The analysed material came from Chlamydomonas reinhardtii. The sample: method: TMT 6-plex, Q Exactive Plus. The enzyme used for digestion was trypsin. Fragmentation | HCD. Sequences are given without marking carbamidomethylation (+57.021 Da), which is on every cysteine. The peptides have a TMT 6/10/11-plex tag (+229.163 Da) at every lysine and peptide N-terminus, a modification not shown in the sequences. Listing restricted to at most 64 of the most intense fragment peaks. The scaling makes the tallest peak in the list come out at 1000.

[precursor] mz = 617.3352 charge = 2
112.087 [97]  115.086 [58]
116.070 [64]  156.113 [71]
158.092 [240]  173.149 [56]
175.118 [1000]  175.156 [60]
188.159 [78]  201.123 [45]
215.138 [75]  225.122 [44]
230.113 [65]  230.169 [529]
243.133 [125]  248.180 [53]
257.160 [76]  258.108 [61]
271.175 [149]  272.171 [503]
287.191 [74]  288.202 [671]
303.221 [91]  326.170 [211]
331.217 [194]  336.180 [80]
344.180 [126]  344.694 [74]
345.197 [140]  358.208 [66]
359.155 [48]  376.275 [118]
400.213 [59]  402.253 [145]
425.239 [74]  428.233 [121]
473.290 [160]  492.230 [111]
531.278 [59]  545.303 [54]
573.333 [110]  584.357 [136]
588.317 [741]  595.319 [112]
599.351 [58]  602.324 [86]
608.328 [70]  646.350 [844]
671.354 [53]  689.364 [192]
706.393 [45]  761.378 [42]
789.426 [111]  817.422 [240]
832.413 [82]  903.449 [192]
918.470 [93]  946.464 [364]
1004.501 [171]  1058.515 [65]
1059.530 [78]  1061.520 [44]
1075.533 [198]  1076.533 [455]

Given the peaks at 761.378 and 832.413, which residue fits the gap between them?
The gap is 71.035, which matches alanine (A), residue mass 71.037.

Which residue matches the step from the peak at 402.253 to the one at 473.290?
The gap comes to 71.037. The residue that fits is alanine (A), residue mass 71.037.

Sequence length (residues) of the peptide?
Its length is 9 residues.

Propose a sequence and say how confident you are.
#1 TAADTQELR 0.99

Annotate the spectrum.
175.118: y1, 646.350: y5, 588.317: b4, 288.202: y2, 230.169: cleaved tag, 946.464: b7, 158.092: y1-NH3, 817.422: b6, 331.217: b1, 903.449: y8, 689.364: b5, 473.290: b3, 271.175: y2-NH3, 402.253: b2, 243.133: int(EL), 789.426: a6, 112.087: imm. R-NH3, 918.470: a7, 303.221: a1, 832.413: y7, 215.138: int(EL-CO), 608.328: precursor-H2O++, 230.113: int(TQ), 258.108: int(QE), 400.213: y3-NH3, 545.303: y4, 671.354: b5-H2O, 359.155: int(TQE), 225.122: int(EL-H2O), 761.378: y6

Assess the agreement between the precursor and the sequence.
m/z (calc) = 617.3355; error = -0.4 ppm.

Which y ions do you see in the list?
y1, y2, y4, y5, y6, y7 and y8.

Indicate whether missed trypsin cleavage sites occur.
Zero missed sites.

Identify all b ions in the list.
b1, b2, b3, b4, b5, b6 and b7.